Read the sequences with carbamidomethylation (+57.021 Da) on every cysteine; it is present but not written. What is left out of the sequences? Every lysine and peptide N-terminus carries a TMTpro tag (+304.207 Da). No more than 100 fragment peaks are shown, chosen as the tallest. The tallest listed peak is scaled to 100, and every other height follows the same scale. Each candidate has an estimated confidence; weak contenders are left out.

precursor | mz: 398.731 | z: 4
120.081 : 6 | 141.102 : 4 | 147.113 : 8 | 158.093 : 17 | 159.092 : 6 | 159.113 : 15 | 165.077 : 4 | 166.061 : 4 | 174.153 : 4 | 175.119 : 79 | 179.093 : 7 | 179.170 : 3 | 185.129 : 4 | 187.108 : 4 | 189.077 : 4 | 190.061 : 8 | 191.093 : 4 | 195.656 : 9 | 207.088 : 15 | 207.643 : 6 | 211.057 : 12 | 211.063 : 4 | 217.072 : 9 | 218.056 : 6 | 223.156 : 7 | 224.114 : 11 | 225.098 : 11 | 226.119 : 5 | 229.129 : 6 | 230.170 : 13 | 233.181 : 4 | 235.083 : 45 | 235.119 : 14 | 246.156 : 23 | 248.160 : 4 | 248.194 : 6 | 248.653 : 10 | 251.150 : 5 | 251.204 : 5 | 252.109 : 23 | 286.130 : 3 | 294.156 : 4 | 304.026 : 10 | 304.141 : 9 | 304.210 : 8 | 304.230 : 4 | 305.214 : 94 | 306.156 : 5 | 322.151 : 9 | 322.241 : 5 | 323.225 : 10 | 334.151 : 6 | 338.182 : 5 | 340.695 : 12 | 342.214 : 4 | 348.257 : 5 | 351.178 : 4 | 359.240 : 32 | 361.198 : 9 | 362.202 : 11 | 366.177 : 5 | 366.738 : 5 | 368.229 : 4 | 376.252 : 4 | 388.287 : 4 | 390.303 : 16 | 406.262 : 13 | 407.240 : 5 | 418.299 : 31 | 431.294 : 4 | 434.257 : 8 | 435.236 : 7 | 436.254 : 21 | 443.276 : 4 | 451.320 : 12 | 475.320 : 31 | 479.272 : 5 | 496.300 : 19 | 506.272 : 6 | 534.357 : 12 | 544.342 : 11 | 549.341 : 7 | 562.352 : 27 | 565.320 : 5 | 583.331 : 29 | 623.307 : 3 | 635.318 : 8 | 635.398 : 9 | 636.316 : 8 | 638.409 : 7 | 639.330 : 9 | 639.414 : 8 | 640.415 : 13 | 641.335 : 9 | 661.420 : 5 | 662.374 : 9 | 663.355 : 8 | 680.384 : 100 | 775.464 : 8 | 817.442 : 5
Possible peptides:
  LGSVNHPSHLAR (confidence 99%)
PTMs: only the fixed ones
Formula: C63[13C]7H115N21[15N]2O19
Calculated mass: 1590.8915 Da
Explained intensity: 63%
Bond coverage: 11 of 11
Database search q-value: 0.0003
Measured neutral mass: 1590.895 Da
Peak labels: 680.384 [y6] | 305.214 [tag ion] | 175.119 [y1] | 359.240 [y3] | 475.320 [b2] | 418.299 [b1] | 583.331 [y5] | 562.352 [b3] | 246.156 [y2] | 252.109 [internal NH] | 496.300 [y4] | 158.093 [y1-NH3] | 390.303 [a1] | 159.113 [internal SV-CO] | 207.088 [internal SH-H2O] | 235.119 [internal HP] | 340.695 [y6^2] | 534.357 [a3] | 225.098 [internal SH] | 544.342 [b3-H2O] | 224.114 [internal NH-CO] | 248.653 [y4^2] | 322.151 [internal HPS] | 304.141 [internal HPS-H2O] | 662.374 [y6-H2O] | 663.355 [y6-NH3] | 775.464 [b5] | 223.156 [internal HL-CO] | 435.236 [internal PSHL] | 229.129 [y2-NH3] | 506.272 [internal PSHLA] | 251.150 [internal HL] | 565.320 [y5-H2O] | 338.182 [internal SHL] | 479.272 [y4-NH3] | 661.420 [b4] | 817.442 [y7] | 185.129 [internal LA] | 187.108 [internal SV] | 342.214 [y3-NH3] | 351.178 [internal VNH]

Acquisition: The sample comes from Rattus norvegicus. Recorded for this sample: strain: Wistar (RjHan:WI), male; material: liver; fraction: 1. The protease here was trypsin. Acquired on Q Exactive HF with HCD.